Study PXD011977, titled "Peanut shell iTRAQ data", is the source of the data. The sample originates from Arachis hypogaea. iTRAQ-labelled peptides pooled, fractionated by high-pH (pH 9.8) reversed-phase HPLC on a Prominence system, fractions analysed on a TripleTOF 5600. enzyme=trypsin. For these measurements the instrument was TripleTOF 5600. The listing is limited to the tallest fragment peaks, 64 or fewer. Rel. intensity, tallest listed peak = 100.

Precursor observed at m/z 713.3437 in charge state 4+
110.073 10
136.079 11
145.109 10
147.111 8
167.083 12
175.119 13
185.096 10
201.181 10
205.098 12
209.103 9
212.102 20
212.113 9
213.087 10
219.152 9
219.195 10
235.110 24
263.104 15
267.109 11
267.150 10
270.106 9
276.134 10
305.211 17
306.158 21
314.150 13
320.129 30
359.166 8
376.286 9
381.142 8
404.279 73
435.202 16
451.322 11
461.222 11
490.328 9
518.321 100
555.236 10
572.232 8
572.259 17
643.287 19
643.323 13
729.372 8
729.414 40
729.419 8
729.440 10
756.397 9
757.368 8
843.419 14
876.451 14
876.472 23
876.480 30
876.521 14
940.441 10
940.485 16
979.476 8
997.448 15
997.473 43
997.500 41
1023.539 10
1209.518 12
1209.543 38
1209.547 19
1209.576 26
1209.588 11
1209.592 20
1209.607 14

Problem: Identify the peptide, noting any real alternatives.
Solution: {"[iTRAQ8plex]-VNPNFFVDFGAEPDGPSLAHEMR": "99%"}

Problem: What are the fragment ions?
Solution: y1 at 175.119, y2 at 306.158, y3 at 435.202, y4 at 572.259, y5 at 643.287, y6 at 756.397, y7 at 843.419, y8 at 940.485, y9 at 997.500, y11 at 1209.576, b1 at 404.279, b2 at 518.321, b4 at 729.419, b5 at 876.480, b6 at 1023.539, y3-H2O 2+ at 209.103, y4-NH3 at 555.236, y9-H2O at 979.476, a1 at 376.286, a2 at 490.328, FG internal at 205.098, NP internal at 212.102, PD internal at 213.087, DF internal at 263.104, HE internal at 267.109, PDG internal at 270.106, FGA internal at 276.134, immonium H at 110.073, tag ion at 305.211

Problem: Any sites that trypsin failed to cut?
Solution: No missed sites.

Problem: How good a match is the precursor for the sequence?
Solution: The calculated m/z comes out at 713.3510, for an error of -10.3 ppm.